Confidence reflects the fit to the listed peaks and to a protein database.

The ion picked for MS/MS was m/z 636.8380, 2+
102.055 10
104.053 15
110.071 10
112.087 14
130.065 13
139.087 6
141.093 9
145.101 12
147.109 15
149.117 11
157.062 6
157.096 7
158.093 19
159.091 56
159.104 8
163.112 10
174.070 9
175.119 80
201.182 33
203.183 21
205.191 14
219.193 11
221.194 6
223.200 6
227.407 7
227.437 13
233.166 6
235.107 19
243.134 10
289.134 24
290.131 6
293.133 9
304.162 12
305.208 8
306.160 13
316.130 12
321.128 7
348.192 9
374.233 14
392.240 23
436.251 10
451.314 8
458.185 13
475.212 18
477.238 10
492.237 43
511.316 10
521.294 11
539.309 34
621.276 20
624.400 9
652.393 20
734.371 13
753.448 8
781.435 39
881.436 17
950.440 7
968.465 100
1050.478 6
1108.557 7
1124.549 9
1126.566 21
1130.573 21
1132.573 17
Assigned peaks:
ion	m/z
Imm-E	102.055
Imm-M	104.053
Imm-R-NH3	112.087
y1-NH3	158.093
Imm-W	159.091
y1	175.119
int(IE)	243.134
y2-NH3	289.134
y2	306.160
int(EW)	316.130
b1	392.240
y3-NH3	475.212
y3	492.237
a2	511.316
b2-H2O	521.294
b2	539.309
y4	621.276
a3	624.400
b3	652.393
y5	734.371
b4	781.435
y6	881.436
Interpretation: (itraq8)-SFIEWMR [high, 99%]
Formula: C52[13C]7H89N14[15N]O14S
Calculated mass: 1271.6639 Da
Precursor mass error: -2.0 ppm
Share of listed intensity explained: 48%
Bonds covered: 6 of 6
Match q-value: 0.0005
Residues the ladder does not order: none

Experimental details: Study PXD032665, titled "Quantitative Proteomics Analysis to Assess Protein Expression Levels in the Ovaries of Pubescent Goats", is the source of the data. The origin of the sample is Capra hircus. Sample conditions: strain: Anhui white goat; material: ovary; itraq mix: prepubertal and pubertal ovaries. Proteins were digested with trypsin. Mass spectrometer used: Q Exactive HF.